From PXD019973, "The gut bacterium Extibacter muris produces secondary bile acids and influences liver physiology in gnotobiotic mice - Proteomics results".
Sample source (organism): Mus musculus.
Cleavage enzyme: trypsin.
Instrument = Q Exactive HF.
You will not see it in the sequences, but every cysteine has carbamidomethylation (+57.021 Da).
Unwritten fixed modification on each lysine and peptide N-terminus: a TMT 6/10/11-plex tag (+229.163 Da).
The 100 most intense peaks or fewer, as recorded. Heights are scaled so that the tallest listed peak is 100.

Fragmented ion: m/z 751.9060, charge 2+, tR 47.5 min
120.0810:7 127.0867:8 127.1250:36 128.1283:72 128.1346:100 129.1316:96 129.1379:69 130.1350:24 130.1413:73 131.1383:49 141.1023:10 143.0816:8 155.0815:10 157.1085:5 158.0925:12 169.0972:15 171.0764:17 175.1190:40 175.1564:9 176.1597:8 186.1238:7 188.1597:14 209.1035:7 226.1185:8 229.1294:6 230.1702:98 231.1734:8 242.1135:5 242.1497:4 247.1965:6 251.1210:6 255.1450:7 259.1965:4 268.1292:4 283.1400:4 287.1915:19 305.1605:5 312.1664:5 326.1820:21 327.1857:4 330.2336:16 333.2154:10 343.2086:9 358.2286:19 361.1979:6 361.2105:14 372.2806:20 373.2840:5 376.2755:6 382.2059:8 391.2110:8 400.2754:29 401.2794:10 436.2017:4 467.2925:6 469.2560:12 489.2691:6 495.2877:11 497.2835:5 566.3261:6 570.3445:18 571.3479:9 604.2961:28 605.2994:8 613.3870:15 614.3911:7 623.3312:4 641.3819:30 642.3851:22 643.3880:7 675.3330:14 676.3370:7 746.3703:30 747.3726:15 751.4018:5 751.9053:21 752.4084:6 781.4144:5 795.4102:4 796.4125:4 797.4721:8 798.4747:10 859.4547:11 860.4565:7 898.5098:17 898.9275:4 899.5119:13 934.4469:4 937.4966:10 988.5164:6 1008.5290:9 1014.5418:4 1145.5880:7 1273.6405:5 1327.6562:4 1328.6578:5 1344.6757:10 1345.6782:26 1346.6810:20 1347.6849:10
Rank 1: QHATNVGIMFR, probability 0.99
Modified residues: only the fixed ones | Monoisotopic mass: 1501.8027 Da | Explained intensity: 54% | Backbone bonds with an ion: 7 of 10 | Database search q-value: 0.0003 | Protein: Fumarylacetoacetase (Fah, P35505) | Taxon: Mus musculus
Assigned peaks:
Imm-F 120.0810
reporter ion 127.1250
reporter ion 128.1283
reporter ion 128.1346
reporter ion 129.1316
reporter ion 129.1379
reporter ion 130.1350
reporter ion 130.1413
reporter ion 131.1383
y1-H2O 157.1085
y1-NH3 158.0925
y1 175.1190
cleaved tag 230.1702
cleaved tag 13C 231.1734
y2-NH3 305.1605
y5++ 312.1664
a1 330.2336
b1 358.2286
b5-H2O++ 382.2059
b5++ 391.2110
y3-NH3 436.2017
a2 467.2925
b7++ 469.2560
b2 495.2877
b3 566.3261
y5 623.3312
precursor++ 751.9053
precursor++ 13C 752.4084
b5 781.4144
b7 937.4966
y9 1008.5290
y10 1145.5880